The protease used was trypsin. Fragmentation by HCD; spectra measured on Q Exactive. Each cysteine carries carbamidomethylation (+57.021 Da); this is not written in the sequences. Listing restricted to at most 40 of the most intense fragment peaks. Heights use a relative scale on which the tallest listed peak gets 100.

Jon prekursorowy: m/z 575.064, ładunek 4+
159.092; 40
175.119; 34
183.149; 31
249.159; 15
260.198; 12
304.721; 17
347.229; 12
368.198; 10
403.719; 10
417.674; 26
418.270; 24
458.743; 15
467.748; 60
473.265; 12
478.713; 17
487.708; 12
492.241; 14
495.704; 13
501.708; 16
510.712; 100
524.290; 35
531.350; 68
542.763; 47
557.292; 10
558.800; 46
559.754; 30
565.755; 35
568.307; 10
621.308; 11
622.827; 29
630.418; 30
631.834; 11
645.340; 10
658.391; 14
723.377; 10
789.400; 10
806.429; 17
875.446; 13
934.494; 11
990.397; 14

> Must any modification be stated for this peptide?
No reportable modification.

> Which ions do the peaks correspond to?
531.350 y5 | 467.748 b9++ | 558.800 b11-H2O++ | 524.290 b10++ | 630.418 y6 | 622.827 b12-H2O++ | 418.270 y4 | 806.429 b8 | 458.743 b9-H2O++ | 875.446 b16-NH3++ | 347.229 y3 | 260.198 y2 | 934.494 b9 | 631.834 b12++ | 368.198 b7++ | 403.719 b8++ | 789.400 b8-NH3

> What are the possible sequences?
#1 EALRGHAAQLSQYNQVLASLK, 99%

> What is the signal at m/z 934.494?
That's b9 at m/z 934.494, in other words the first 9 residues (EALRGHAAQ), charge 1+.